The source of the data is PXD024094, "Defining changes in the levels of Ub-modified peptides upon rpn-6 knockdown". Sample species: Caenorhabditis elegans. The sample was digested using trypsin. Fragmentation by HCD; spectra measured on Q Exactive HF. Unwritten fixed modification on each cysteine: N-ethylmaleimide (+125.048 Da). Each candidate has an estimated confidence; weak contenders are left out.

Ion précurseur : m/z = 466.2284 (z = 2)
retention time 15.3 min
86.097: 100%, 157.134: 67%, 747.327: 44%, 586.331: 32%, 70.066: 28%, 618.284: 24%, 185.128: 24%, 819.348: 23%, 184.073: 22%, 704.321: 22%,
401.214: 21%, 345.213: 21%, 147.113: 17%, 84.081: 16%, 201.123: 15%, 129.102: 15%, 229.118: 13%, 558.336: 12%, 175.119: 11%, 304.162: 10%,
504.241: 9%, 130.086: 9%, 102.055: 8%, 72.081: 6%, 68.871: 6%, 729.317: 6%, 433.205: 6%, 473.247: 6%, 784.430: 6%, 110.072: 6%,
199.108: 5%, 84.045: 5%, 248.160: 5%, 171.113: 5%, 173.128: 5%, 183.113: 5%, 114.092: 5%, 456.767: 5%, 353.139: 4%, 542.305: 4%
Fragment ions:
86.097: imm(L/I)
157.134: a2
747.327: y6
618.284: y5
185.128: b2
175.119: y1
304.162: y2
504.241: y4
102.055: imm(E)
729.317: y6-H2O
433.205: y3
84.045: imm(E-H2O)
Match: ALENAEER [firm, 99%]
Modified residues: none
Chemical formula: C37H62N12O16
Calculated monoisotopic mass: 930.4407 Da
Precursor error: +1.7 ppm
Share of listed intensity explained: 48%
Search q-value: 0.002
Protein's organism: Caenorhabditis elegans
Measured neutral mass: 930.442 Da
Peptide ends: one end was not made by the enzyme